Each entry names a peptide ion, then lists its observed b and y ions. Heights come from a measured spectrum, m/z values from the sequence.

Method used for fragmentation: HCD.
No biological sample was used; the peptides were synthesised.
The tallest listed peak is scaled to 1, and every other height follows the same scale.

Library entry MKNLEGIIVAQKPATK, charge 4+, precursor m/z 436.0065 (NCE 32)
#1 147.113   0.17 y1
#2 208.629   0.02 y4 2+
#3 248.160   0.16 y2
#4 260.143   0.10 b2
#5 308.660   0.03 b5 2+
#6 319.198   0.08 y3
#7 336.706   0.07 y6 2+
#8 372.224   0.67 y7 2+
#9 374.186   0.13 b3
#10 416.250   1.00 y4
#11 421.758   0.71 y8 2+
#12 478.300   0.40 y9 2+
#13 487.270   0.10 b4
#14 534.842   0.02 y10 2+
#15 537.326   0.04 y15 3+
#16 544.345   0.34 y5
#17 563.353   0.15 y11 2+
#18 616.312   0.03 b5
#19 627.874   0.02 y12 2+
#20 672.404   0.27 y6
#21 743.441   0.95 y7
#22 786.418   0.15 b7
#23 842.509   0.34 y8
#24 899.502   0.03 b8
#25 955.594   0.07 y9

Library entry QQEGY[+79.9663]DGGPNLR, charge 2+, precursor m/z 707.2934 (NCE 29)
#1 175.119   0.24 y1
#2 257.124   0.20 b2
#3 288.203   0.16 y2
#4 386.167   0.06 b3
#5 402.246   0.05 y3
#6 499.299   0.45 y4
#7 514.714   0.12 y9 2+
#8 556.320   0.32 y5
#9 579.235   0.14 y10 2+
#10 613.342   1.00 y6
#11 643.264   0.02 y11 2+
#12 728.369   0.99 y7
#13 971.398   0.29 y8
#14 1028.420   0.98 y9
#15 1157.462   0.28 y10

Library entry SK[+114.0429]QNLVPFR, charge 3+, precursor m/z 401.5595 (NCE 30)
#1 175.119   0.22 y1
#2 210.124   0.07 y3 2+
#3 322.187   0.06 y2
#4 330.177   0.03 b2
#5 343.185   0.01 b5 2+
#6 419.240   1.00 y3
#7 458.236   0.04 b3
#8 518.309   0.11 y4
#9 572.279   0.18 b4
#10 685.363   0.18 b5